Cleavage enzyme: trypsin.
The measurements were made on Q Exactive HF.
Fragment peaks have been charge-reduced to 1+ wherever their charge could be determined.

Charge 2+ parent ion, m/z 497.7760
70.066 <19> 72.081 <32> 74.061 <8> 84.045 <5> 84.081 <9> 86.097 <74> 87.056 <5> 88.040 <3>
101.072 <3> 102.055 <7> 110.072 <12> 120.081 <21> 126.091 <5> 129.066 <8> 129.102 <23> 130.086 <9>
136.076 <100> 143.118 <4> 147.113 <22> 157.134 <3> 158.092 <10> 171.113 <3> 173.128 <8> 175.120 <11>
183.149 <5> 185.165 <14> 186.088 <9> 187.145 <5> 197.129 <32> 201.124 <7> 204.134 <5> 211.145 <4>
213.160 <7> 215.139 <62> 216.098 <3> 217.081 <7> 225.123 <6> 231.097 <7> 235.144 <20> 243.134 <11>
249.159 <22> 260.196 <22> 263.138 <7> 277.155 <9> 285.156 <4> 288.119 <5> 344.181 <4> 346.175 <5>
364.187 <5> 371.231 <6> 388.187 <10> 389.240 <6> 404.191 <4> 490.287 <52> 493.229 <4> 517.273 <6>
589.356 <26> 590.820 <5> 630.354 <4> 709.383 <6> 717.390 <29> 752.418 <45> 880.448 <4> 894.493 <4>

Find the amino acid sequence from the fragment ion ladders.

The precursor is at m/z 497.7760, its charge is 2+, and its neutral mass is 993.537 Da.

Here is the y series, read from the C-terminus and starting from water plus a proton (19.018):
y1 147.113: +128.095 = K
y2 260.196: +113.083 = L/I
y3 389.240: +129.044 = E
y4 490.287: +101.047 = T
y5 589.356: +99.069 = V
y6 752.418: +163.062 = Y
Beyond the last y ion, up to the whole peptide (MH+): 242.13 = perhaps E + L/I, or K + N (order unknown)

Reading, N- to C-terminus: [242.13]YVTELK (unresolved stretches are given as masses). L stands for leucine or isoleucine, which have the same mass.

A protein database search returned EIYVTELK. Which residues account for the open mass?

EI accounts for the 242.13 gap (calc. 242.127).
Whole peptide: calculated 993.538 Da, measured 993.537.

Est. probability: 99%
Annotation: V immonium (72.081); T immonium (74.061); E-H2O immonium (84.045); K-NH3 immonium (84.081); L/I immonium (86.097); a1 (102.055); y1-H2O (129.102); y1-NH3 (130.086); Y immonium (136.076); y1 (147.113); internal VT-CO (173.128); internal VT (201.124); a2 (215.139); b2-H2O (225.123); internal TE (231.097); internal YV-CO (235.144); b2 (243.134); internal IY-CO (249.159); y2 (260.196); internal YV (263.138); internal IY (277.155); internal TEL (344.181); internal YVT-H2O (346.175); internal YVT (364.187); y3-H2O (371.231); b3-H2O (388.187); y3 (389.240); y4 (490.287); internal YVTE (493.229); y5 (589.356); y6 (752.418)